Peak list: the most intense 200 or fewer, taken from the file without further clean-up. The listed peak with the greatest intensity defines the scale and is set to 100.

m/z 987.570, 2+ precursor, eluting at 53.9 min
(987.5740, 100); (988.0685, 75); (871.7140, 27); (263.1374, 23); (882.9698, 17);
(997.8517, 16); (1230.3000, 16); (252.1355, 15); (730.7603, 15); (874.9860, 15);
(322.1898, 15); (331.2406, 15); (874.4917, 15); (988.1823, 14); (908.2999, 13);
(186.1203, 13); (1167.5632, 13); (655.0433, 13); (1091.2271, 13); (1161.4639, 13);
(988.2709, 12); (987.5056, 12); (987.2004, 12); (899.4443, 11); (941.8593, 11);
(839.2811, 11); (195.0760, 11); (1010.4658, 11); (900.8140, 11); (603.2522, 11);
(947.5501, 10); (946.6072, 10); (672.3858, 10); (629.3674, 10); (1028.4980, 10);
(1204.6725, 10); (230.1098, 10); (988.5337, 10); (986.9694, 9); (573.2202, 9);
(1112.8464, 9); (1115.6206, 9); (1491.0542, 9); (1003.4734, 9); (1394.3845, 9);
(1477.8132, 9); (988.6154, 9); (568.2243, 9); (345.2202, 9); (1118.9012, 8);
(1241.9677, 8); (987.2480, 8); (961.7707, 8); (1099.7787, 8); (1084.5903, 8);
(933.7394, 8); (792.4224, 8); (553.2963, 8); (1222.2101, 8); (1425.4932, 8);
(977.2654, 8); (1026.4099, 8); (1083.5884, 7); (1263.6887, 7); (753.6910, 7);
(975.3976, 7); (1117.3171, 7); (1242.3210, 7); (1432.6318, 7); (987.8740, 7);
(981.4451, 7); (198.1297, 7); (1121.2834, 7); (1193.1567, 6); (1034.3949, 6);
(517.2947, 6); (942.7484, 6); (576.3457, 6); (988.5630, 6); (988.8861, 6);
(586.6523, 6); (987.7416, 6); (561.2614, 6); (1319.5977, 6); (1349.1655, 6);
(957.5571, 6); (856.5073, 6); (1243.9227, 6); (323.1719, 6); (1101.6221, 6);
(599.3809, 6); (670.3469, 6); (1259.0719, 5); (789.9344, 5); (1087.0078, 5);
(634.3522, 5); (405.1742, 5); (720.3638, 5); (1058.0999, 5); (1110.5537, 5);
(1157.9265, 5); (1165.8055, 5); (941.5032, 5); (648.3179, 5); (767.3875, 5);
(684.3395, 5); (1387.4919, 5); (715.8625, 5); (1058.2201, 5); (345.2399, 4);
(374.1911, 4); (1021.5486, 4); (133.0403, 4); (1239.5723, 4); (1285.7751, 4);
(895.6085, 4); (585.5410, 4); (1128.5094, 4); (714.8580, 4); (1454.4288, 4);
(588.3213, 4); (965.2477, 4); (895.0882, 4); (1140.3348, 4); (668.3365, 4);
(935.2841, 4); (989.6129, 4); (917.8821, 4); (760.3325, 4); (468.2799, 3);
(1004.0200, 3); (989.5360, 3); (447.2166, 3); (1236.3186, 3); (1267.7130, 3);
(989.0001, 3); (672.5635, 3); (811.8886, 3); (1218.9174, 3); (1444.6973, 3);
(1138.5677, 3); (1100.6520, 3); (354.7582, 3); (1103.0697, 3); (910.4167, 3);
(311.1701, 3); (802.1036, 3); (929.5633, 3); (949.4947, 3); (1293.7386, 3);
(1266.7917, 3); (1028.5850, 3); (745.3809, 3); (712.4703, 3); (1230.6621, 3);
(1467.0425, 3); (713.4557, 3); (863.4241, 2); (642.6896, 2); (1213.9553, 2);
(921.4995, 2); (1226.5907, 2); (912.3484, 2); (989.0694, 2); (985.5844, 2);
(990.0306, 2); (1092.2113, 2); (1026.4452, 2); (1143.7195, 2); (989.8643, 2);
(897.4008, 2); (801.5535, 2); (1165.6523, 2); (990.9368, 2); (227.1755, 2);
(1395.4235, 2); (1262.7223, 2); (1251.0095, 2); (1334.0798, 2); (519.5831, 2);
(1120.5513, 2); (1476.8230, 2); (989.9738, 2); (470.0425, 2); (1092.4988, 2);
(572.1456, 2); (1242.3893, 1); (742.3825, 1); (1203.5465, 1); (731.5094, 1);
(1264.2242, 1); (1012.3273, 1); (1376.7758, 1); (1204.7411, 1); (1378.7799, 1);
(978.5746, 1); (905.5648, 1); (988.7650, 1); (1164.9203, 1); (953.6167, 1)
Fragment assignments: 227.1755 b2; 599.3809 b6; 672.3858 y6; 712.4703 b7; 856.5073 y8; 874.4917 y17^2; 874.9860 y17^2 iso1; 957.5571 y9; 978.5746 prec-H2O^2; 987.5740 prec^2; 988.0685 prec^2 iso1; 1028.5850 y10; 1100.6520 b11-H2O; 1115.6206 y11; 1476.8230 y14
Top candidate: LIGLTTIFSATALGFLAHK (strong, 90%)
PTMs: none | Formula: C94H152N22O24 | Theoretical neutral mass: 1973.1350 Da | Explained intensity: 19% | Cleavages seen: 9 of 18 | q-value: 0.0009 | Protein's organism: Homo sapiens | Measured neutral mass: 1973.125 Da

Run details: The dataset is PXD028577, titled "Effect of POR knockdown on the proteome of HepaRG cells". This one is from Homo sapiens. Recorded for this sample: strain: HepaRG; material: differentiated HepaRG cells. The peptides come from proteins digested with trypsin. The mass spectrometer used for acquisition was 6550 iFunnel Q-TOF LC/MS.